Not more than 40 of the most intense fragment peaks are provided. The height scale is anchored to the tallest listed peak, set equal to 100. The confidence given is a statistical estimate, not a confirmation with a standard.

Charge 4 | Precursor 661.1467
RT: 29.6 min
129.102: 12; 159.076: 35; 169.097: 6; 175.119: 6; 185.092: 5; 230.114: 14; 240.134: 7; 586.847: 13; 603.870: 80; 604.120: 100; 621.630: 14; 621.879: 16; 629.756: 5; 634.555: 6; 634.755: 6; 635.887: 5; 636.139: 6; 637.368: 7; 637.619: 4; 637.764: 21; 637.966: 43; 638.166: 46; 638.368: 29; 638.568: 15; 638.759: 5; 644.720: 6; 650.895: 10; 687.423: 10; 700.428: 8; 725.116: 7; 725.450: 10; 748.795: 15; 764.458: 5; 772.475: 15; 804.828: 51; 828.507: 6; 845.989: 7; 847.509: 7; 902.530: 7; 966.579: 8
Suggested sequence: TGAPAAIKKLYQVKGKKNIRATER (secure, 99%)
Chemical formula: C117H205N37O32
Cleavages seen: 15 of 23
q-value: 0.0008
Protein match: Macrophage-capping protein (CAPG, P40121)
Residues: 130-153
Protein's organism: Homo sapiens
Neutral mass: 2640.558 Da
Order taken from the database: G15-E23
What each peak is:
| m/z | ion |
|---|---|
| 159.076 | b2 |
| 175.119 | y1 |
| 230.114 | b3 |
| 240.134 | internal-APA |
| 586.847 | y10++ |
| 603.870 | y21++++ |
| 604.120 | y21++++ isotope |
| 621.630 | y22++++ |
| 621.879 | y22++++ isotope |
| 635.887 | y23++++ |
| 636.139 | y23++++ isotope |
| 644.720 | y16+++ |
| 650.895 | y11++ |
| 687.423 | y17+++ |
| 700.428 | y12++ |
| 725.116 | y18+++ |
| 725.450 | y18+++ isotope |
| 748.795 | y19+++ |
| 764.458 | y13++ |
| 772.475 | y20+++ |
| 804.828 | y21+++ |
| 828.507 | y22+++ |
| 845.989 | y14++ |
| 847.509 | y23+++ |
| 902.530 | y15++ |
| 966.579 | y16++ |

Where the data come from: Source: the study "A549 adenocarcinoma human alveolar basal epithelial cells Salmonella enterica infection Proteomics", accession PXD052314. The study's record names Escherichia coli and Homo sapiens. Experimental condition: strain: A549; material: cells. No protease was used to prepare these peptides. Fragment spectra were generated by HCD and measured on Orbitrap Exploris 480.